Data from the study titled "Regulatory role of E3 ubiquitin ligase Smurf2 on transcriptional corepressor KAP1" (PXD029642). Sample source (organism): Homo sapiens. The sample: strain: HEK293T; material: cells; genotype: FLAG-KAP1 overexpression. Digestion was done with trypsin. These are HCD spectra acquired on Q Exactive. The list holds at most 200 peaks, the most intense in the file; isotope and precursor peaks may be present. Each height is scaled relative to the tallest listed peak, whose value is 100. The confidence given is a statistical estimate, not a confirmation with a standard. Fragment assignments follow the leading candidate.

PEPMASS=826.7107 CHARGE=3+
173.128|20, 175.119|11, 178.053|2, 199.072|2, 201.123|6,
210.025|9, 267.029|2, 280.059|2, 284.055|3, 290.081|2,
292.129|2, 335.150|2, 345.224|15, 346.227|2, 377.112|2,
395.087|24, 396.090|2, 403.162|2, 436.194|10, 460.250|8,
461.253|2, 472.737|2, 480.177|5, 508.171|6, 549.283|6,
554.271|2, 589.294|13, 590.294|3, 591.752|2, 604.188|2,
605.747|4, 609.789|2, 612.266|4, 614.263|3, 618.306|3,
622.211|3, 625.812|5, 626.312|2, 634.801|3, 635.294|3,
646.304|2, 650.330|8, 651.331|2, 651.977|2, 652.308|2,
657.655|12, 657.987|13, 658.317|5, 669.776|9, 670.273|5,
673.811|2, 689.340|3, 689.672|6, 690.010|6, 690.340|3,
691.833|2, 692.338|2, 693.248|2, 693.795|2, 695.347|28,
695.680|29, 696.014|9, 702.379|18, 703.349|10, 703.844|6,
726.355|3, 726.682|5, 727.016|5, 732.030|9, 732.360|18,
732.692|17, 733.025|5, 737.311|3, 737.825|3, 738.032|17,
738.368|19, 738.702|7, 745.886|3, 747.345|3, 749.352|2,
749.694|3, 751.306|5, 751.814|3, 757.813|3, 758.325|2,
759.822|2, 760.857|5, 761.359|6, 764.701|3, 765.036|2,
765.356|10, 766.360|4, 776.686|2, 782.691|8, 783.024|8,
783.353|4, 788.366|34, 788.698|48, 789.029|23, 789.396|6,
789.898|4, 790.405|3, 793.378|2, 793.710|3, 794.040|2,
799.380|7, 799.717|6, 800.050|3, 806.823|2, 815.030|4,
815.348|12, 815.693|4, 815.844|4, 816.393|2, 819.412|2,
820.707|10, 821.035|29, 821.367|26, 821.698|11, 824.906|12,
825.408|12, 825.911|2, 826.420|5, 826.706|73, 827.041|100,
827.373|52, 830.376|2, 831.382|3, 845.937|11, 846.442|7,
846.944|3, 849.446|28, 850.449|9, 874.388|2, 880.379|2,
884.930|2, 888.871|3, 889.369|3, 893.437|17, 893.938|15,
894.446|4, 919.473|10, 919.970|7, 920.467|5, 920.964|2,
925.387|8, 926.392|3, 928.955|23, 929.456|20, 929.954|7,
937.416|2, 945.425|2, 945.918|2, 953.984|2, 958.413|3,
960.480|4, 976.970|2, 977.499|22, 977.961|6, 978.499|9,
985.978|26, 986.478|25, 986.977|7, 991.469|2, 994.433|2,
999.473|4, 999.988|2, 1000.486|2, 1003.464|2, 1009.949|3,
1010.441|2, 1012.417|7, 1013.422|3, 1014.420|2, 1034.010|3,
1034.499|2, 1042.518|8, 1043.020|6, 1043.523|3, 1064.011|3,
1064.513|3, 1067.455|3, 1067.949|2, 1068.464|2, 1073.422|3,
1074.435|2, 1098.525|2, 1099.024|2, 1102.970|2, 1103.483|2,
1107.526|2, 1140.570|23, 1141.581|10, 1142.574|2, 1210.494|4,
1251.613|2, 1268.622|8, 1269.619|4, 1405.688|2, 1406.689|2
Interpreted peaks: 175.119 (y1), 267.029 (b2), 280.059 (C[+47.9847]Q internal), 292.129 (QY internal), 345.224 (y3), 346.227 (y3 isotope), 395.087 (b3), 396.090 (b3 isotope), 460.250 (y4), 461.253 (y4 isotope), 480.177 (a4), 508.171 (b4), 589.294 (y5), 590.294 (y5 isotope), 605.747 (b10^2+), 622.211 (b5), 625.812 (y10-18^2+), 626.312 (y10-18^2+ isotope), 669.776 (b11^2+), 670.273 (b11^2+ isotope), 693.248 (b6), 695.347 (y17^3+), 695.680 (y17^3+ isotope), 696.014 (y17^3+ 2nd isotope), 702.379 (y6), 703.349 (y11^2+), 703.844 (y11^2+ isotope), 738.032 (y18^3+), 738.368 (y18^3+ isotope), 738.702 (y18^3+ 2nd isotope), 751.306 (b12^2+), 751.814 (b12^2+ isotope), 760.857 (y12^2+), 761.359 (y12^2+ isotope), 788.366 (y19^3+), 788.698 (y19^3+ isotope), 789.029 (y19^3+ 2nd isotope), 806.823 (b13-17^2+), 815.348 (b13^2+), 815.844 (b13^2+ isotope), 816.393 (y13-17^2+), 820.707 (p-18^3+), 821.035 (p-17^3+), 821.367 (p-17^3+ isotope), 821.698 (p-17^3+ 2nd isotope), 824.906 (y13^2+), 825.408 (y13^2+ isotope), 825.911 (y13^2+ 2nd isotope), 826.706 (p^3+), 827.041 (p^3+ isotope), 827.373 (p^3+ 2nd isotope), 849.446 (y7), 850.449 (y7 isotope), 884.930 (y14-17^2+), 888.871 (b14^2+), 889.369 (b14^2+ isotope), 893.437 (y14^2+), 893.938 (y14^2+ isotope), 894.446 (y14^2+ 2nd isotope), 928.955 (y15^2+), 929.456 (y15^2+ isotope), 929.954 (y15^2+ 2nd isotope), 945.425 (b15^2+), 958.413 (b8), 960.480 (y8-17), 976.970 (y16-18^2+), 977.499 (y8), 978.499 (y8 isotope), 985.978 (y16^2+), 986.478 (y16^2+ isotope), 986.977 (y16^2+ 2nd isotope), 1009.949 (b16^2+), 1034.010 (y17-17^2+), 1042.518 (y17^2+), 1043.020 (y17^2+ isotope), 1043.523 (y17^2+ 2nd isotope), 1067.455 (b17^2+), 1067.949 (b17^2+ isotope), 1073.422 (b9), 1074.435 (b9 isotope), 1102.970 (b18^2+), 1140.570 (y9), 1141.581 (y9 isotope), 1210.494 (b10), 1251.613 (y10-17), 1268.622 (y10), 1269.619 (y10 isotope), 1405.688 (y11), 1406.689 (y11 isotope)
Interpretation: DC[+47.9847]QLNAHKDHQYQFLEDAVR, probability 85%
Mods: trioxidation on C2 | Matched intensity: 69% | Protein match: Transcription intermediary factor 1-beta (TRIM28, Q13263) | Organism: Homo sapiens | Order not fixed by the main ion series: none